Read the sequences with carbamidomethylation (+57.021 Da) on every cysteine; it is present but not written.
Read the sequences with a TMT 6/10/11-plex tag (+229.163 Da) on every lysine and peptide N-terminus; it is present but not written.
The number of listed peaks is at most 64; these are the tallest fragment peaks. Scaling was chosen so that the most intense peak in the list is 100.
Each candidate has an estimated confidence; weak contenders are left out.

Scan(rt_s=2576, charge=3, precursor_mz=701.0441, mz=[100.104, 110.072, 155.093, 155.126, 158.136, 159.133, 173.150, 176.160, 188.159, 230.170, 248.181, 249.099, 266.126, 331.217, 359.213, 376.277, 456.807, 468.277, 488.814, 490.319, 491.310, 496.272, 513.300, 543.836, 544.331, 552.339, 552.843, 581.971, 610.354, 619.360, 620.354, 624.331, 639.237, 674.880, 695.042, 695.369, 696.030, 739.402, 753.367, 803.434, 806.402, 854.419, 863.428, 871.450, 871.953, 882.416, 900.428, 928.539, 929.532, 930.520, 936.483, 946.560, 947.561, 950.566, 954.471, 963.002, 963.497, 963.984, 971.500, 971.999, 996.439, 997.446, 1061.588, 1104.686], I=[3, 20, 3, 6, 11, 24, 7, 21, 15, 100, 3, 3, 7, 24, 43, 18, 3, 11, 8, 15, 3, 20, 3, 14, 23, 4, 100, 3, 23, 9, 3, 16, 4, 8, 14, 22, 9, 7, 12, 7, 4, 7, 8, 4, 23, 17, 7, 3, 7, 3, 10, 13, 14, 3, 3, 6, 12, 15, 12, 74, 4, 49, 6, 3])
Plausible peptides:
1) EHQEEN(deam)QKENK [confident]
Modifications: deamidation on N6
Molecular formula: C80[13C]12H148N21[15N]3O31
Calculated monoisotopic mass: 2100.1056 Da
Intensity explained: 66%
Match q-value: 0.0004
Observed mass: 2100.110 Da
Peak identities: 376.277 -> y1, 490.319 -> y2, 619.360 -> y3, 488.814 -> y4^2, 1104.686 -> y5, 552.843 -> y5^2, 610.354 -> y6^2, 674.880 -> y7^2, 739.402 -> y8^2, 803.434 -> y9^2, 871.953 -> y10^2, 359.213 -> b1, 496.272 -> b2, 624.331 -> b3, 753.367 -> b4, 882.416 -> b5, 997.446 -> b6, 806.402 -> b9^2, 863.428 -> b10^2, 543.836 -> y5-18^2, 544.331 -> y5-17^2, 854.419 -> b10-18^2, 331.217 -> a1, 468.277 -> a2, 695.042 -> precursor-18^3, 695.369 -> precursor-17^3, 266.126 -> int. HQ, 110.072 -> imm. H, 230.170 -> cleaved tag

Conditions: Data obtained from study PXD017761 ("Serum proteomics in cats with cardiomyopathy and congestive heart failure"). Sample from Felis catus. Conditions of this sample: material: serum. Enzyme used for proteolysis: trypsin. Instrument | Q Exactive.